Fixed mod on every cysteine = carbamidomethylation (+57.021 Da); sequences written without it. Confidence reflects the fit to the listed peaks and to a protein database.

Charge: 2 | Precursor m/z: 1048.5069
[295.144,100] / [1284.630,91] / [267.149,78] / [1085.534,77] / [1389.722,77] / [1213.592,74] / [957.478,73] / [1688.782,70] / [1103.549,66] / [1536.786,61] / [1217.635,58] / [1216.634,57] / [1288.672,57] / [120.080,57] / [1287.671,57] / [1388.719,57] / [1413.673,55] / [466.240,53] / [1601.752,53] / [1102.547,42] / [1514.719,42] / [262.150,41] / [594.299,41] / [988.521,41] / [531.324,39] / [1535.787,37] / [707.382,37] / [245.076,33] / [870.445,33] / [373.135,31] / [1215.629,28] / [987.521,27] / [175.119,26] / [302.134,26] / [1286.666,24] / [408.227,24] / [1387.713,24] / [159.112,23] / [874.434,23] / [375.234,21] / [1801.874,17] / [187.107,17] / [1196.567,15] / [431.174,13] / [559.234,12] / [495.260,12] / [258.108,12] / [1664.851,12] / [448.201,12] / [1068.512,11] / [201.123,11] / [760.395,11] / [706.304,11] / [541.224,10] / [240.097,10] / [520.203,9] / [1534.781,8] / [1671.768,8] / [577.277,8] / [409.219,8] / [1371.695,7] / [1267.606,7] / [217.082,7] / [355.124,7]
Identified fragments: y1 175.12, y2 262.15, y3 409.22, y4 466.24, y5 594.30, y6 707.38, y7 870.45, y8 957.48, y9 1085.53, y10 1213.59, y11 1284.63, y12 1413.67, y13 1514.72, y14 1601.75, y15 1688.78, y16 1801.87, b2 295.14, b3 408.23, b4 495.26, y5-NH3 577.28, y9-NH3 1068.51, y10-NH3 1196.57, y11-NH3 1267.61, y15-NH3 1671.77, a2 267.15, int(LS) 201.12, int(TEA) 302.13, imm F 120.08
Peptide candidates:
1. FFLSSTEAQQSYLQGFSR: 0.99
Modified residues: none
Chemical formula: C95H138N24O30
Mass error: -0.9 ppm
Measured neutral mass: 2094.999 Da
Termini: one end was not made by the enzyme
Order not shown by the fragments: none

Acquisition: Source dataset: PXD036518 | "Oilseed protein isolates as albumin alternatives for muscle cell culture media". Recorded for this sample: organism: Glycine max; material: soybean protein isolate; extract: alkaline extraction, acid precipitation, soluble at pH 7.2, ultrafiltration 3 kDa. Protein cleavage by trypsin. Acquisition details: instrument Orbitrap Exploris 480, fragmentation HCD.